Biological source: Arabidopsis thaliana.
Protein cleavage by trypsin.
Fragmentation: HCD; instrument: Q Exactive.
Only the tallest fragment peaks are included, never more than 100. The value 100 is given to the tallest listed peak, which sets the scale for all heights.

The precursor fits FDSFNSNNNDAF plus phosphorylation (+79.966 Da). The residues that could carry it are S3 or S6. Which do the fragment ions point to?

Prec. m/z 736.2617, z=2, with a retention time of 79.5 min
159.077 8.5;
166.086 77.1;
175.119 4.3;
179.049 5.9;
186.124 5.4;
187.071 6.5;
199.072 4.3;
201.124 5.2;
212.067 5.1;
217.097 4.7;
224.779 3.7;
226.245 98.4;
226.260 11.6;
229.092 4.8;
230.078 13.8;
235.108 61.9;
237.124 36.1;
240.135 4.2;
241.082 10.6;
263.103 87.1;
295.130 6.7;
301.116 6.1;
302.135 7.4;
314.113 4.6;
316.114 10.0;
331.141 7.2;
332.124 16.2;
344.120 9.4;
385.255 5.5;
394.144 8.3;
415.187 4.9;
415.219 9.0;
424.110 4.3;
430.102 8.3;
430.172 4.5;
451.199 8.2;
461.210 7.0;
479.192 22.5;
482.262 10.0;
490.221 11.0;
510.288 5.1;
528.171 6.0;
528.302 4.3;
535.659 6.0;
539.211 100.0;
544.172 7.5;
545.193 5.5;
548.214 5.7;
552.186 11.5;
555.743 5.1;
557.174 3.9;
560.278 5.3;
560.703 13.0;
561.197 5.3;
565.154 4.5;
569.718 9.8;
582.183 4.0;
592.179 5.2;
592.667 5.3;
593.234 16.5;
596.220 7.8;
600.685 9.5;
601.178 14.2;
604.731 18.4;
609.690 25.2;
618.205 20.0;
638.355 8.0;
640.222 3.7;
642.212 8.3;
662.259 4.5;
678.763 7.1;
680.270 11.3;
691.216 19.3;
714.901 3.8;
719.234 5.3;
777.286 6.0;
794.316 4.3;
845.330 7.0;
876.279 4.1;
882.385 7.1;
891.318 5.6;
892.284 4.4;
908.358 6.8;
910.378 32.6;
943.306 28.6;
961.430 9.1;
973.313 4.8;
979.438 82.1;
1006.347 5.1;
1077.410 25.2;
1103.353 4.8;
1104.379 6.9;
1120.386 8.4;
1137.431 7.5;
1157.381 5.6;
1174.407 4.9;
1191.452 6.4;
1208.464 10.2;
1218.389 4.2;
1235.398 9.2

The position is S3, as in FDS(+79.97)FNSNNNDAF. ion(s): b3 at 430.102 and b5 at 691.216 | fits: S3 | does not fit: S6.

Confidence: 0.99
Explained peaks:
m/z 166.086: y1
m/z 235.108: a2
m/z 237.124: y2
m/z 263.103: b2
m/z 301.116: internal NDA
m/z 332.124: b3-H3PO4
m/z 344.120: internal NND
m/z 430.102: b3
m/z 430.172: internal NSNN
m/z 479.192: b4-H3PO4
m/z 593.234: b5-H3PO4
m/z 680.270: b6-H3PO4
m/z 691.216: b5
m/z 794.316: b7-H3PO4
m/z 892.284: b7
m/z 908.358: b8-H3PO4
m/z 1006.347: b8
m/z 1103.353: b9-NH3
m/z 1120.386: b9
m/z 1137.431: b10-H3PO4
m/z 1208.464: b11-H3PO4
m/z 1218.389: b10-NH3
m/z 1235.398: b10